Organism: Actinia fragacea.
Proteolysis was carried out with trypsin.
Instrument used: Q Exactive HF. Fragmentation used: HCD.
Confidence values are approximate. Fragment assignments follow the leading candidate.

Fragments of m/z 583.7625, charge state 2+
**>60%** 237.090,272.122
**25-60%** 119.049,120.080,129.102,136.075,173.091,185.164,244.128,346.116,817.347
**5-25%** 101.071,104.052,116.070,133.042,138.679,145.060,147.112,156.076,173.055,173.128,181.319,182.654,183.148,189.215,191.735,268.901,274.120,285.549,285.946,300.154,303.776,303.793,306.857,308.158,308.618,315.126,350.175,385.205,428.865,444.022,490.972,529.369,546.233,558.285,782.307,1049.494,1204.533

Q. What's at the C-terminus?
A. Alanine (A)

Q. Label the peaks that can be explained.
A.
y2	237.090
y3	350.175
y7	782.307
b2	173.055
b3	272.122
b4	385.205
b8	817.347
y2-CH4SO	173.091
y6-CH4SO	558.285
a2	145.060
a3	244.128
internal-C(cam)GQ	346.116
immonium Q	101.071
immonium M	104.052
immonium C(cam)	133.042

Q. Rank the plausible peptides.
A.
- DGVLC(cam)GQSLM(ox)A (confidence 99%)

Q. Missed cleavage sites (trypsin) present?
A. Missed cleavages: none.

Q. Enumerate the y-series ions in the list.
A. y2, y3 and y7.

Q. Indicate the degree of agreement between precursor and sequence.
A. Against the calculated m/z of 583.7626, the error is -0.3 ppm.